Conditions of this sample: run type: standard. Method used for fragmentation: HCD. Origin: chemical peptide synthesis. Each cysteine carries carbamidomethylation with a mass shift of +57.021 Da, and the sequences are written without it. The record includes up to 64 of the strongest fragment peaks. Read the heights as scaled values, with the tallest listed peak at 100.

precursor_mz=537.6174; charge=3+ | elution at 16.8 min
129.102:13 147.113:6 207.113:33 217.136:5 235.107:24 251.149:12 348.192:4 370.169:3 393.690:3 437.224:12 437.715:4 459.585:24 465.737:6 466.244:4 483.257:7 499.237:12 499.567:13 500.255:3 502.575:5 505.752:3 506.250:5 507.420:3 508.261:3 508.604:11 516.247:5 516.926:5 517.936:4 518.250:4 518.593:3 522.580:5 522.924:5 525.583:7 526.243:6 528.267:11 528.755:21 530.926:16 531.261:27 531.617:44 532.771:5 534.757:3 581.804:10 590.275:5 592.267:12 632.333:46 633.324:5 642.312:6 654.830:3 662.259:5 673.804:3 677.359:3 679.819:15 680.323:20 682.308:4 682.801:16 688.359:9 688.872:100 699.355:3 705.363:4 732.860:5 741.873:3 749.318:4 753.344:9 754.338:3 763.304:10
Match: SFLTVHQRTHAGEK
Est. probability: 90%
Formula: C70H111N23O21
Calculated mass: 1609.8325 Da
Intensity explained: 47%
Cleavages seen: 6 of 13
Observed mass: 1609.830 Da
Residues whose order the peaks leave open: V5-R8, T9-E13
Peak labels: y1+ 147.11; y6+ 642.31; y10++ 581.80; y11++ 632.33; y12++ 688.87; y12+++ 459.59; y13+++ 508.60; b2+ 235.11; b3+ 348.19; b13++ 732.86; y1-H2O+ 129.10; a2+ 207.11; parent-H2O+++ 531.62